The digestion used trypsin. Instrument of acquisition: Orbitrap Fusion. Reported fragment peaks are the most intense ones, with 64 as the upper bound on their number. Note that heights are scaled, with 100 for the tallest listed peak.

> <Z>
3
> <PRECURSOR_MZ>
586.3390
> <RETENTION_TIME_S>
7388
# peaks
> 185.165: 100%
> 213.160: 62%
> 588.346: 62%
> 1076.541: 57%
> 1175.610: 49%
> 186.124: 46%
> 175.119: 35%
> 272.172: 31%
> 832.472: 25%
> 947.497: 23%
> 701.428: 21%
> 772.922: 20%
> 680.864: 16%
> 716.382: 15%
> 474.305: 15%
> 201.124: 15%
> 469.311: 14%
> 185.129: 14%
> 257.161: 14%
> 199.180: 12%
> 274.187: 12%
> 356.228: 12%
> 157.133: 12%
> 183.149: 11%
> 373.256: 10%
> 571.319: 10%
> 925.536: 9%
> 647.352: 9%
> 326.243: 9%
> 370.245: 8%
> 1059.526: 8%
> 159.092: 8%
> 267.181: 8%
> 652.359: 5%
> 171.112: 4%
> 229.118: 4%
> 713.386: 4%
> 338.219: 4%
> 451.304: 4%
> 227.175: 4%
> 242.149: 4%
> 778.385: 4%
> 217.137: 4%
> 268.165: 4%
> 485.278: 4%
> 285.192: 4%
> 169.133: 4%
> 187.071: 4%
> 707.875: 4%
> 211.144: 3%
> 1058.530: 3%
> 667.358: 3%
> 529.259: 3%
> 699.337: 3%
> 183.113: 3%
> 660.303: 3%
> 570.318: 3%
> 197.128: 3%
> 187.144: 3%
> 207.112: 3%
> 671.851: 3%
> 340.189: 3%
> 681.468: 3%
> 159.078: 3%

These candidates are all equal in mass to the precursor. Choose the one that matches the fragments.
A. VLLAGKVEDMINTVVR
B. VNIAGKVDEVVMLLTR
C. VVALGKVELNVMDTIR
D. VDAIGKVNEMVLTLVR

A. b and y ions matched in the spectrum: 18 for A, 1 for B, 1 for C and 2 for D.

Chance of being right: 99%
Fragment annotation: y1 = 175.119, y2 = 274.187, y3 = 373.256, y4 = 474.305, y5 = 588.346, y6 = 701.428, y7 = 832.472, y8 = 947.497, y9 = 1076.541, y10 = 1175.610, y11^2+ = 652.359, y12^2+ = 680.864, y13^2+ = 716.382, y14^2+ = 772.922, b2 = 213.160, b3 = 326.243, b7 = 681.468, b9 = 925.536, y2-17 = 257.161, y3-17 = 356.228, y5-17 = 571.319, y9-18 = 1058.530, y9-17 = 1059.526, y13-17^2+ = 707.875, a2 = 185.165, int. LA-28 = 157.133, int. TV-18 = 183.113, int. LA = 185.129, int. GK = 186.124, int. LL-28 = 199.180, int. TV = 201.124, int. LL = 227.175, int. VE = 229.118, int. LAG = 242.149, int. GKV = 285.192, int. LAGK = 370.245